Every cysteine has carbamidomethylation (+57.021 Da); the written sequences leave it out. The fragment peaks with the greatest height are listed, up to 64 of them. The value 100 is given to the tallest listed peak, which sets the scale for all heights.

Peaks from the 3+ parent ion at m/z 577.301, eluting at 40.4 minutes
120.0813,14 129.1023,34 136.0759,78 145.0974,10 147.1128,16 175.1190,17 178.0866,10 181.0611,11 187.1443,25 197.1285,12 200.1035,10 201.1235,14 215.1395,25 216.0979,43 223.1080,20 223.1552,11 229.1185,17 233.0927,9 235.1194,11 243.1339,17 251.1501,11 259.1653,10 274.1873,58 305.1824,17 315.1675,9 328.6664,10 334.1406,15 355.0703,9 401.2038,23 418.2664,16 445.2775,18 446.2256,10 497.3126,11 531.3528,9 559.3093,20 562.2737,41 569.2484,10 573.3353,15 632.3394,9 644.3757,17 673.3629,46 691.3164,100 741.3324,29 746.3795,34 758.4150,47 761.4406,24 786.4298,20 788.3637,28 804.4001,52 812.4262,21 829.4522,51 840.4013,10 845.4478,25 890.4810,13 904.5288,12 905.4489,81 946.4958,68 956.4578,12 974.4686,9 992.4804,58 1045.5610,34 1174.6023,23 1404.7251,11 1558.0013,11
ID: TAPHGYNVETEIIGTK (high)
Modifications: none; Calculated monoisotopic mass: 1728.8683 Da; Explained intensity: 17%; Bonds covered: 7 of 15; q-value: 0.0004
Assigned peaks:
120.0813,14[n/a] 129.1023,34[y1-H2O] 136.0759,78[imm Y] 145.0974,10[a2] 147.1128,16[y1] 175.1190,17[n/a] 178.0866,10[n/a] 181.0611,11[n/a] 187.1443,25[n/a] 197.1285,12[n/a] 200.1035,10[n/a] 201.1235,14[y4-NH3++] 215.1395,25[n/a] 216.0979,43[n/a] 223.1080,20[n/a] 223.1552,11[n/a] 229.1185,17[n/a] 233.0927,9[n/a] 235.1194,11[n/a] 243.1339,17[n/a] 251.1501,11[n/a] 259.1653,10[n/a] 274.1873,58[n/a] 305.1824,17[y3] 315.1675,9[n/a] 328.6664,10[n/a] 334.1406,15[n/a] 355.0703,9[n/a] 401.2038,23[n/a] 418.2664,16[y4] 445.2775,18[n/a] 446.2256,10[n/a] 497.3126,11[n/a] 531.3528,9[y5] 559.3093,20[n/a] 562.2737,41[n/a] 569.2484,10[n/a] 573.3353,15[n/a] 632.3394,9[n/a] 644.3757,17[n/a] 673.3629,46[n/a] 691.3164,100[n/a] 741.3324,29[b7] 746.3795,34[n/a] 758.4150,47[n/a] 761.4406,24[y7] 786.4298,20[n/a] 788.3637,28[n/a] 804.4001,52[n/a] 812.4262,21[n/a] 829.4522,51[n/a] 840.4013,10[b8] 845.4478,25[n/a] 890.4810,13[y8] 904.5288,12[n/a] 905.4489,81[n/a] 946.4958,68[n/a] 956.4578,12[n/a] 974.4686,9[n/a] 992.4804,58[n/a] 1045.5610,34[n/a] 1174.6023,23[n/a] 1404.7251,11[n/a] 1558.0013,11[n/a]
Another precursor seems to contribute: SQVELEVTVNKDDVR, charge 3, m/z 577.64; its peaks: y1 175.1190; b2 216.0979; y2 274.1873; b3 315.1675; y5 632.3394; y6 746.3795; y7 845.4478; y8 946.4958; y9 1045.5610; y10 1174.6023

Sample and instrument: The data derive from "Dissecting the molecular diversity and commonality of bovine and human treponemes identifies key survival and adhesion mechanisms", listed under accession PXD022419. Experimental condition: organism: Treponema phagedenis; material: cell pellet. Enzymatic digestion was performed using trypsin. The spectra were recorded on Q Exactive.